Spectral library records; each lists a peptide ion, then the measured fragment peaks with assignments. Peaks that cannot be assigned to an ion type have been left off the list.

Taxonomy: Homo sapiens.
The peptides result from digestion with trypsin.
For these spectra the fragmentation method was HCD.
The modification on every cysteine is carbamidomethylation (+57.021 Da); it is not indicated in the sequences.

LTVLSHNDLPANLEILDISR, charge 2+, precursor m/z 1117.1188
110.072 5 H immonium
175.120 6 y1
197.129 4 b2-H2O
201.124 3 internal-TV
215.140 4 b2
225.100 5 internal-SH
252.110 4 internal-HN
262.153 8 y2
296.199 18 b3-H2O
314.209 6 b3
367.137 4 internal-HND
375.237 27 y3
427.294 3 b4
452.228 3 internal-LSHN
454.171 6 internal-SHND
480.223 5 internal-HNDL
490.265 11 y4
496.319 3 b5-H2O
603.350 13 y5
623.391 8 a6
633.377 9 b6-H2O
651.386 9 b6
716.433 13 y6
765.429 11 b7
845.479 8 y7
851.949 3 y15-NH3²⁺
860.460 24 y15²⁺
862.445 4 b8-H2O
863.435 3 b8-NH3
880.457 28 b8
894.970 3 y16-H2O²⁺
895.466 4 y16-NH3²⁺
903.977 14 y16²⁺
952.009 3 y17-NH3²⁺
958.558 6 y8
960.521 12 y17²⁺
965.548 8 a9
975.532 7 b9-H2O
976.524 5 b9-NH3
993.542 39 b9
1010.055 8 y18²⁺
1072.609 7 y9
1108.114 20 precursor-H2O²⁺
1108.611 40 precursor-NH3²⁺
1143.650 4 y10
1240.697 100 y11
1275.683 3 b12
1353.781 27 y12
1388.767 3 b13
1468.809 17 y13
1517.804 4 b14
1582.852 31 y14
1630.879 4 b15
1719.914 11 y15
1806.947 13 y16
1859.002 6 b17
Reliability: almost certain

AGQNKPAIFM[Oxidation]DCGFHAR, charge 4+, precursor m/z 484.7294
110.071 7 H immonium
120.081 100 F immonium
129.066 29 b2
133.043 10 C(cam) immonium
141.102 16 internal-PA-CO
169.097 47 internal-PA
175.119 25 y1
186.087 14 internal-GQ
192.112 9 y3²⁺
243.146 12 internal-NK
246.156 41 y2
257.125 8 b3
263.069 14 internal-M[Oxidation]D
282.181 20 internal-PAI
365.658 9 y6-NH3²⁺
371.167 7 b4
374.171 17 y6²⁺
383.215 40 y3
410.138 14 internal-FM[Oxidation]D
429.251 8 internal-PAIF
431.686 12 y7²⁺
473.203 29 y8-CH4SO²⁺
499.263 7 b5
505.203 24 y8²⁺
530.283 22 y4
546.737 30 y9-CH4SO²⁺
578.735 18 y9²⁺
579.290 7 b6-NH3
587.304 72 y5
596.318 10 b6
650.327 13 b7-NH3
667.351 35 b7
687.327 13 y12-CH4SO²⁺
719.327 16 y12²⁺
747.335 66 y6
780.441 11 b8
862.362 83 y7
945.398 27 y8-CH4SO
1009.400 11 y8
1092.467 29 y9-CH4SO
1156.463 16 y9
Reliability: almost certain